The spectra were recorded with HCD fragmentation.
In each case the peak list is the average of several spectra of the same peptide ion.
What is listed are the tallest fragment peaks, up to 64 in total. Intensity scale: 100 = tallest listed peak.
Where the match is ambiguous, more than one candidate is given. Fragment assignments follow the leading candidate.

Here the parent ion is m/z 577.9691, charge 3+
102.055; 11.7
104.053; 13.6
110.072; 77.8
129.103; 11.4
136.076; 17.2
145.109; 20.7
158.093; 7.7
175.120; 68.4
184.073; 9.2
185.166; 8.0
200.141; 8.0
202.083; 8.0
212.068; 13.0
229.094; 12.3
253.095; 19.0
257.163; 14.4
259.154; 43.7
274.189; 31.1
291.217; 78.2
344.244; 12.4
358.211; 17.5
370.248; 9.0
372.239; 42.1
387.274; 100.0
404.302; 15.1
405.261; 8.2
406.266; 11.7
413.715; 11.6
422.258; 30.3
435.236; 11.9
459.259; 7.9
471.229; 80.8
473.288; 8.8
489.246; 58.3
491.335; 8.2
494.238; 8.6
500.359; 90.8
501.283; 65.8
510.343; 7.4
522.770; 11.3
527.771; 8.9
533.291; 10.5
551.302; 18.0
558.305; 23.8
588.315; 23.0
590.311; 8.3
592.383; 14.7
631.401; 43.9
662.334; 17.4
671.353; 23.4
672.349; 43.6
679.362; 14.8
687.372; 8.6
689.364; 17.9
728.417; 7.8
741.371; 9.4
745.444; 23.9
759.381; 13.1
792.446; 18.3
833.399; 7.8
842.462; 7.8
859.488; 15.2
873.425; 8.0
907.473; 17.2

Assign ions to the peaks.
m/z 102.055: imm. E
m/z 104.053: imm. M
m/z 145.109: cleaved tag
m/z 158.093: y1-NH3
m/z 175.120: y1
m/z 184.073: int(NS-H2O)
m/z 202.083: int(NS)
m/z 229.094: int(NN)
m/z 257.163: y2-NH3
m/z 259.154: b1
m/z 274.189: y2
m/z 344.244: a2
m/z 370.248: y3-NH3
m/z 372.239: b2
m/z 387.274: y3
m/z 473.288: a3
m/z 500.359: y4
m/z 501.283: b3
m/z 558.305: b4
m/z 631.401: y5
m/z 672.349: b5
m/z 728.417: y6-NH3
m/z 741.371: b6-H2O
m/z 745.444: y6
m/z 759.381: b6
m/z 842.462: y7-NH3
m/z 859.488: y7
m/z 873.425: b7

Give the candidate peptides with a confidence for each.
[iTRAQ4plex]-NIEGNSNNNMILVR (high)